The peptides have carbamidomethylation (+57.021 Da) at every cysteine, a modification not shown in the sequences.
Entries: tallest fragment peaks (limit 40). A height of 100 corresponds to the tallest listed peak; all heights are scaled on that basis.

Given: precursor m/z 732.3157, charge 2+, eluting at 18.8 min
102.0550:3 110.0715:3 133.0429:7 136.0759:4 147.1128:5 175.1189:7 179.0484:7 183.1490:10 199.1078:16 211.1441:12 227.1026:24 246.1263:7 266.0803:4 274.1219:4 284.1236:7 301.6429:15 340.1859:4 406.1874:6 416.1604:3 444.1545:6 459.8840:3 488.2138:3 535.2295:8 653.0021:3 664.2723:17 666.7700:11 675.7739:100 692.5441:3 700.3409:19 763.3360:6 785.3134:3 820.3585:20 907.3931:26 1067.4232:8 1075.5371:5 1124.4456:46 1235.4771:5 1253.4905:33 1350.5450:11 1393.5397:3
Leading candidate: IPEGCSGVEECAR (99%)
Modifications: only the fixed ones | Molecular formula: C57H94N18O23S2 | Intensity explained: 81% | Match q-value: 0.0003 | Residues whose order the peaks leave open: C11-A12
Peak labels:
| m/z | ion |
|---|---|
| 102.0550 | imm(E) |
| 133.0429 | imm(C(cam)) |
| 175.1189 | y1 |
| 183.1490 | a2 |
| 199.1078 | int PE-CO |
| 211.1441 | b2 |
| 227.1026 | int PE |
| 284.1236 | int PEG |
| 340.1859 | b3 |
| 406.1874 | y3 |
| 444.1545 | int PEGC |
| 535.2295 | y4 |
| 664.2723 | y5 |
| 666.7700 | y12-H2O++ |
| 675.7739 | y12++ |
| 763.3360 | y6 |
| 820.3585 | y7 |
| 907.3931 | y8 |
| 1067.4232 | y9 |
| 1124.4456 | y10 |
| 1235.4771 | y11-H2O |
| 1253.4905 | y11 |
| 1350.5450 | y12 |

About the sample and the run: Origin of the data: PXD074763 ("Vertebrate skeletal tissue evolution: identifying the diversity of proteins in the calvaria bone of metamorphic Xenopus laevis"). Species: Xenopus laevis. Sample conditions: material: calvaria bone (frontoparietal); time: stage NF60 (metamorphic tadpole). Protease for the digest: trypsin. Fragmentation by HCD; spectra measured on Q Exactive HF-X.